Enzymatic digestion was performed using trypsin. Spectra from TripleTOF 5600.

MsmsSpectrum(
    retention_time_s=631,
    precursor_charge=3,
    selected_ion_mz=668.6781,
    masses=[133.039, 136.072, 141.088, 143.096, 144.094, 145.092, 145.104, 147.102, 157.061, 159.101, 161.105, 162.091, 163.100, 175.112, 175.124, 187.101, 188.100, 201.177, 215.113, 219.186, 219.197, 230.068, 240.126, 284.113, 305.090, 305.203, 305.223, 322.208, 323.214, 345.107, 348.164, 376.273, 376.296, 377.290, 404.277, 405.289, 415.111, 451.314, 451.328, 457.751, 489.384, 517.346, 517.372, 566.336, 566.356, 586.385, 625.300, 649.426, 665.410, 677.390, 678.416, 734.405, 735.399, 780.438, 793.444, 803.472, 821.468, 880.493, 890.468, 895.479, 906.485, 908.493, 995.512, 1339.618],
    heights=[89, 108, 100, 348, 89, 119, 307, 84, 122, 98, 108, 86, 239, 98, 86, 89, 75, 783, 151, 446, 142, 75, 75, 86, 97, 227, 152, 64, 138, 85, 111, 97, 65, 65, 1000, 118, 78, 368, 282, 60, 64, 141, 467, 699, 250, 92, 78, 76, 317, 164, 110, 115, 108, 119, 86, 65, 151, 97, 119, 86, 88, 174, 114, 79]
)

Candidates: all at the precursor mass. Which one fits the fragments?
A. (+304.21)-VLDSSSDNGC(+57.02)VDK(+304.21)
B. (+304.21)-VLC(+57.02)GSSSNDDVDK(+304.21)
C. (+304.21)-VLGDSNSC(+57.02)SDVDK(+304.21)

B: (+304.21)-VLC(+57.02)GSSSNDDVDK(+304.21).

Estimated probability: 0.99
Marked peaks: 451.314 y1 +K(+304.21) | 566.336 y2 +D | 665.410 y3 +V | 780.438 y4 +D | 895.479 y5 +D | 404.277 b1 +(+304.21)-V | 517.372 b2 +L | 677.390 b3 +C(+57.02) | 734.405 b4 +G | 908.493 b6 +SS | 995.512 b7 +S | 1339.618 b10 +NDD | 890.468 b6-H2O | 305.090 int. C(+57.02)GS